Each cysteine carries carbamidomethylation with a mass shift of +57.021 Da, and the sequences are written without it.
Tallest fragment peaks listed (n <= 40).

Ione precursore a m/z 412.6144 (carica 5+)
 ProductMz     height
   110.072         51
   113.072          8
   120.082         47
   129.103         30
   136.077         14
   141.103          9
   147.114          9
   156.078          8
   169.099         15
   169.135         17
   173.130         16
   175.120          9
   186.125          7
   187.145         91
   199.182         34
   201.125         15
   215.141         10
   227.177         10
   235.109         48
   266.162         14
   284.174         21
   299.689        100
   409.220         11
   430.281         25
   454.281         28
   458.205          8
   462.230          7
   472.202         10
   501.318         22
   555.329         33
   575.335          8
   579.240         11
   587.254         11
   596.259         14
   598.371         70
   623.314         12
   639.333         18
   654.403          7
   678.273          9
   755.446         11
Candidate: TIDFGKDDQHFTVTGLHK - fairly confident
Molecular formula: C92H139N25O29
Precursor error: +9.0 ppm
Precursor neutral mass: 2058.036 Da
Explained peaks: 110.072 immonium H; 120.082 immonium F; 129.103 y1-H2O; 147.114 y1; 187.145 a2; 215.141 b2; 266.162 y2-H2O; 284.174 y2; 409.220 internal TGLH; 454.281 y4; 555.329 y5; 654.403 y6; 755.446 y7

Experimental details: In terms of species, the sample is from Homo sapiens. The data were collected using HCD fragmentation.